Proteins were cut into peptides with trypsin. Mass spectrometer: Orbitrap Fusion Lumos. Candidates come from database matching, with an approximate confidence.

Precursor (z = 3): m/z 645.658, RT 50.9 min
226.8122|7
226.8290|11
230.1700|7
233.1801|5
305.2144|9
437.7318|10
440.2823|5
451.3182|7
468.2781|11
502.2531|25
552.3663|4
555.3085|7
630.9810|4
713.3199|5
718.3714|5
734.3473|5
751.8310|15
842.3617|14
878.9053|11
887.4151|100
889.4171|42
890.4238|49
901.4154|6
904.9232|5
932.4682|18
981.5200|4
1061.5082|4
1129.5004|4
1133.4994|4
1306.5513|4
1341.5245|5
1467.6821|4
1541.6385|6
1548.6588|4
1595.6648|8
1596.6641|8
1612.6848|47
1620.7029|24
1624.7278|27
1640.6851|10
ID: (tmtpro)-YSYVDENGETK(tmtpro) plus a sodium ion in place of a proton (+21.982 Da), site not determined
Assignment confidence: very likely, 90%
Neutral mass: 1933.952 Da
Labelled peaks:
| m/z | ion |
|---|---|
| 502.25 | y(6)++ |
| 932.47 | b(5) |
| 468.28 | b(1) |
| 437.73 | y(5)++ |
| 305.21 | intact tag |
| 451.32 | y(1) |
| 555.31 | b(2) |
| 734.35 | y(10)++ |
| 718.37 | b(3) |
| 440.28 | a(1) |
| 1467.68 | y(10) |
| 1061.51 | b(6) |
| 552.37 | y(2) |